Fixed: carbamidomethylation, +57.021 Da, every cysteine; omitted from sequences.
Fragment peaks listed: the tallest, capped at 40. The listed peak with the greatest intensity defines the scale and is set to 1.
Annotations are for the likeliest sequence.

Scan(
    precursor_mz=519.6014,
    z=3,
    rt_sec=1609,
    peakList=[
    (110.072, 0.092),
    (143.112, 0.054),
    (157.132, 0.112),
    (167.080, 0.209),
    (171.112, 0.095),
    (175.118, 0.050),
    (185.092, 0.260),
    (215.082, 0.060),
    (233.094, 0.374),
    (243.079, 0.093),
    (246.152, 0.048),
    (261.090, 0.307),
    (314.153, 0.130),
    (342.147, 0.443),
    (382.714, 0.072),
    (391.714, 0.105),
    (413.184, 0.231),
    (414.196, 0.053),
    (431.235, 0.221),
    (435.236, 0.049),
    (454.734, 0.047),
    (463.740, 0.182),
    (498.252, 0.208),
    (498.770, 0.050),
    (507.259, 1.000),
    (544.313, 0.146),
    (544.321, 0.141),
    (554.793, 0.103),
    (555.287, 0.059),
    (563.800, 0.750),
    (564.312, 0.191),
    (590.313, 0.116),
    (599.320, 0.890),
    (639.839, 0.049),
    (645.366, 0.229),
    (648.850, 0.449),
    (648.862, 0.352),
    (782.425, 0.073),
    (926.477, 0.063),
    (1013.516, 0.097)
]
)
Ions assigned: 175.118 = y1 +R; 246.152 = y2 +A; 431.235 = y4 +GQ; 544.321 = y5 +I; 645.366 = y6 +T; 782.425 = y7 +H; 391.714 = y7²⁺; 435.236 = y8²⁺ +S; 926.477 = y9 +G; 463.740 = y9²⁺; 1013.516 = y10 +S; 599.320 = y12²⁺ +AL; 648.850 = y13²⁺ +V; 261.090 = b2 +EM; 382.714 = y7-H2O²⁺; 454.734 = y9-H2O²⁺; 555.287 = y11-NH3²⁺; 590.313 = y12-H2O²⁺; 639.839 = y13-H2O²⁺; 243.079 = b2-H2O; 342.147 = b3-H2O; 413.184 = b4-H2O; 233.094 = a2; 171.112 = internal VA; 110.072 = immonium H
Best match: EMVALSGSHTIGQAR
Estimated confidence: secure, 99%
Modifications: none | Chemical formula: C64H109N21O22S | Precursor error: +3.0 ppm | Intensity explained: 55%

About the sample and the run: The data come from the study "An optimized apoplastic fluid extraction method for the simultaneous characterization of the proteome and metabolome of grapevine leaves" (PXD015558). Taxon: Vitis vinifera. Conditions of this sample: material: leaf apoplastic fluid; extract: apoplastic proteins, methanol/ammonium acetate precipitated, in-gel trypsin digest. The proteins were cleaved with trypsin. The data come from TripleTOF 6600.